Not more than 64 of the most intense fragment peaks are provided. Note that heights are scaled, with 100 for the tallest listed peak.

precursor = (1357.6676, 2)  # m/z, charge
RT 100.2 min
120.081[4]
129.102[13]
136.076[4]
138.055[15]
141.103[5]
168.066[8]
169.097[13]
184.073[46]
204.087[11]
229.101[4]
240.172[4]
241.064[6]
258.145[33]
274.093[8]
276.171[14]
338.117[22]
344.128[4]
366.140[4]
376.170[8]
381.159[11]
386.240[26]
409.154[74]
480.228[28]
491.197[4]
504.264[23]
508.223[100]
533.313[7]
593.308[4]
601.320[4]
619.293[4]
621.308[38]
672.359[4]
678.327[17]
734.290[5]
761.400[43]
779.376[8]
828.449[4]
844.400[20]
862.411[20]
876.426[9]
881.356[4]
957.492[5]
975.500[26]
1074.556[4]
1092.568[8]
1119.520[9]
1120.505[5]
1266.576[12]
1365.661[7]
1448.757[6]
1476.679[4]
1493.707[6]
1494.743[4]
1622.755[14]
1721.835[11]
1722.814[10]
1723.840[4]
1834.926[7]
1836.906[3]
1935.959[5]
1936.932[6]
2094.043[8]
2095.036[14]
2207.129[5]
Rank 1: C(pyrocam)PPAVIGTTLVEQVFNEDPMFKPAA - 0.75
Observed mass: 2713.321 Da
Identified fragments: y3 258.145 | y4 386.240 | y5 533.313 | y7 761.400 | y8 876.426 | y10 1119.520 | y11 1266.576 | y12 1365.661 | y13 1493.707 | y14 1622.755 | y15 1721.835 | y16 1834.926 | y17 1935.959 | y19 2094.043 | y20 2207.129 | b2 241.064 | b3 338.117 | b4 409.154 | b5 508.223 | b6 621.308 | b7 678.327 | b8 779.376 | b11 1092.568 | b14 1448.757 | y13-NH3 1476.679 | b9-H2O 862.411 | b10-H2O 975.500 | b11-H2O 1074.556 | b18-NH3 1936.932 | a4 381.159 | a5 480.228 | a6 593.308 | internal-PA-CO 141.103 | internal-PA 169.097 | internal-PM 229.101 | internal-FK 276.171 | internal-DPM 344.128 | internal-PMF 376.170 | internal-DPMF 491.197 | internal-PMFK 504.264 | internal-PMFKP 601.320 | internal-PMFKPA 672.359 | imm. F 120.081 | y19 M+1 2095.036

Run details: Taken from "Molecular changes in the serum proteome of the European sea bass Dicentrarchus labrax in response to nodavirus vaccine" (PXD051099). Sample source (organism): Dicentrarchus labrax. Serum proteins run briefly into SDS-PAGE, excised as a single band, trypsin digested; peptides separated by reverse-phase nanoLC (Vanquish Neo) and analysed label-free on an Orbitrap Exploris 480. Sample details: material: blood serum. Cleaved with trypsin. MS instrument: Orbitrap Exploris 480.